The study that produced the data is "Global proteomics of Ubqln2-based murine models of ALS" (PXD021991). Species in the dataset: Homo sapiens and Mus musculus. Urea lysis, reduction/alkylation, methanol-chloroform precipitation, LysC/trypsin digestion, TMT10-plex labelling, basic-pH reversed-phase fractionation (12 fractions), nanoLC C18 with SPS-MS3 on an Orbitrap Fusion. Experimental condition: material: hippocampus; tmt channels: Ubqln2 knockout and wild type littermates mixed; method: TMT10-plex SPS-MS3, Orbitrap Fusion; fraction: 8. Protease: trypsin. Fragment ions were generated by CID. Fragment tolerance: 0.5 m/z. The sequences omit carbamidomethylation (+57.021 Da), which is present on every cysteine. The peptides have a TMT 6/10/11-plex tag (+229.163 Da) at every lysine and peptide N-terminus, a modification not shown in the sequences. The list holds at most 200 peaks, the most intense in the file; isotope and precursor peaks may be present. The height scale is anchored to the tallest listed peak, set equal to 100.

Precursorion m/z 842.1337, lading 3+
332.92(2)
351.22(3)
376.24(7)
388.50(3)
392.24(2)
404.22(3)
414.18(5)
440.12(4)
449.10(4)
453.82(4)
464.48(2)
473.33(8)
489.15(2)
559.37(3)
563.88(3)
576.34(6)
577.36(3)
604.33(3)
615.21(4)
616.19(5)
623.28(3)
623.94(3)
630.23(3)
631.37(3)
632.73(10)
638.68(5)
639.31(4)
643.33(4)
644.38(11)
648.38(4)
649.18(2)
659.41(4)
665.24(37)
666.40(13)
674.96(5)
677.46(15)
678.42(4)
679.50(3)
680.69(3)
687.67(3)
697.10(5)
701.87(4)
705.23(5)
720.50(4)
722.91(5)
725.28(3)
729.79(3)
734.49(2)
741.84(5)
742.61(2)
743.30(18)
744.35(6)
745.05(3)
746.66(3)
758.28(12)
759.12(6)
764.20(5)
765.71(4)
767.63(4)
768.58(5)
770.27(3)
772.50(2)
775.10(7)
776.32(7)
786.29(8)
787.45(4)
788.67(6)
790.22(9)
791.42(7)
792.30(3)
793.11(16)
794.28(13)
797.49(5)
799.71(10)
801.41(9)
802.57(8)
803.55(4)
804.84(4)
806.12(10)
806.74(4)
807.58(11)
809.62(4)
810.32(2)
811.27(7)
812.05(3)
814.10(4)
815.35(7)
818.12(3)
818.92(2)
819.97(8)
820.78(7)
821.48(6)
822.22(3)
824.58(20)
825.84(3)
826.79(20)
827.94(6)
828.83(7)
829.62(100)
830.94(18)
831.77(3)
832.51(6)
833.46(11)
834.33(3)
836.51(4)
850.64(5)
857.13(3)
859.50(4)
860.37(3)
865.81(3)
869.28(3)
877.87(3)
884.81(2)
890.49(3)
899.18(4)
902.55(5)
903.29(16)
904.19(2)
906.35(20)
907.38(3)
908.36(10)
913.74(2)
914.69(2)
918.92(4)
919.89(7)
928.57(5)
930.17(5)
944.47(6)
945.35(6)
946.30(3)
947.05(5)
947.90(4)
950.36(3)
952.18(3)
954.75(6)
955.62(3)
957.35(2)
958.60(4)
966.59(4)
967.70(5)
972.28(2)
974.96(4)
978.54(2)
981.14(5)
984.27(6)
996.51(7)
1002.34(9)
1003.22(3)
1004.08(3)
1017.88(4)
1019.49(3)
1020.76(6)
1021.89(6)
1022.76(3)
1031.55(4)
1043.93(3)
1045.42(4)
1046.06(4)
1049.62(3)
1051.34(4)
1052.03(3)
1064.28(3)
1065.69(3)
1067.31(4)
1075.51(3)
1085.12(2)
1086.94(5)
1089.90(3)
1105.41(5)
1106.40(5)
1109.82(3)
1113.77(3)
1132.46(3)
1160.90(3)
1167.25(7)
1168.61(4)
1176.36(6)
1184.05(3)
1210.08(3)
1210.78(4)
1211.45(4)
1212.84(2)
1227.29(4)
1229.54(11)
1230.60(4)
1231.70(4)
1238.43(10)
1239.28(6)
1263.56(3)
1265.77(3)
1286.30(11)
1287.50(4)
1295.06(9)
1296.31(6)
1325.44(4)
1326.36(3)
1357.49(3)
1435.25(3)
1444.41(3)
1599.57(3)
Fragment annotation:
b7	829.62
y5	665.24
y7	906.35
y6	793.11
y18-H2O++	903.29
y5 13C	666.40
b6	758.28
y10	1229.54
y15++	799.71
b8-H2O	908.36
b12	1238.43
y8-NH3	1002.34
a3	473.33
b6 13C	759.12
b12 13C	1239.28
b2	414.18
y10 13C	1230.60
y3	440.12
y8	1019.49
y8-NH3 13C	1003.22
b4	630.23
y7 13C	907.38
y9	1132.46
Possible identities:
#1 AISEAGAPPGSAGPLLLQPQQHR, 0.99
PTMs: only the fixed ones | Formula: C108[13C]4H183N32[15N]O33 | Calculated monoisotopic mass: 2523.3761 Da | Mass error: +1.3 ppm | Cleavages seen: 13 of 22 | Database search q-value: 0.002 | From protein: Transmembrane protein 121B (Tmem121b, Q99MX7) | Protein positions: 365-387 | Species: Mus musculus | Precursor neutral mass: 2523.379 Da | Order taken from the database: A1-I2, S3-E4, A5-G6, P9-A12, P19-Q20, Q21-R23